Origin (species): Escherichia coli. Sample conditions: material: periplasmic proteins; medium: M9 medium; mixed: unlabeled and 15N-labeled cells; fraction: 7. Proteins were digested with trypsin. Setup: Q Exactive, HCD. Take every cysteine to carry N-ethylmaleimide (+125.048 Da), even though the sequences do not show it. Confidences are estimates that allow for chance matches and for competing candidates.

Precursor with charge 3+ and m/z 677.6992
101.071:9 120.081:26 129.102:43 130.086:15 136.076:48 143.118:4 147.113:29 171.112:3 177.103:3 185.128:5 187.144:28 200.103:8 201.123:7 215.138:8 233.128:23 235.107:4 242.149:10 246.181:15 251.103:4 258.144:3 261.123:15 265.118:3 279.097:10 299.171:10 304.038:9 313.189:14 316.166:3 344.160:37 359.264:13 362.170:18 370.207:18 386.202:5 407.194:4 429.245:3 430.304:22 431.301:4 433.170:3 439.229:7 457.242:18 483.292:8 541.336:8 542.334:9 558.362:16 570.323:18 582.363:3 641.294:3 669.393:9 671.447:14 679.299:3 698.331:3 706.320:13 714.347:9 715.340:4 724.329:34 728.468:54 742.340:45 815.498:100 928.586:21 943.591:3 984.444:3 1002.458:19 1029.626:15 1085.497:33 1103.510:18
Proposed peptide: KYDFSTPYTISGIQALVK
Confidence in the match: 0.99
Other contenders: none close
Modified residues: none; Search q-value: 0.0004; Residues the ladder does not order: K1-D3, F4-S5, P7-Y8
Matched peaks:
y8 815.498
y7 728.468
immonium Y 136.076
b6 742.340
y1-H2O 129.102
internal TPY-H2O 344.160
b6-H2O 724.329
b9-H2O 1085.497
y1 147.113
internal TI-CO 187.144
immonium F 120.081
internal PY-CO 233.128
y4 430.304
y9 928.586
b8 1002.458
internal TPY 362.170
internal GIQA 370.207
b9 1103.510
y5 558.362
y1-NH3 130.086
y2 246.181
y10 1029.626
internal PY 261.123
y6 671.447
internal IQA 313.189
y3 359.264
internal YD 279.097
internal GIQ 299.171
internal IQ 242.149
immonium Q 101.071
a6 714.347
internal TI 215.138
y5-NH3 541.336
internal QA 200.103
internal IS 201.123
internal AL 185.128
internal SGIQ 386.202
internal YD-CO 251.103
b3 407.194
internal FS 235.107
internal GI-CO 143.118
b8-H2O 984.444
internal ISG 258.144
b5 641.294
internal YT 265.118
internal GI 171.112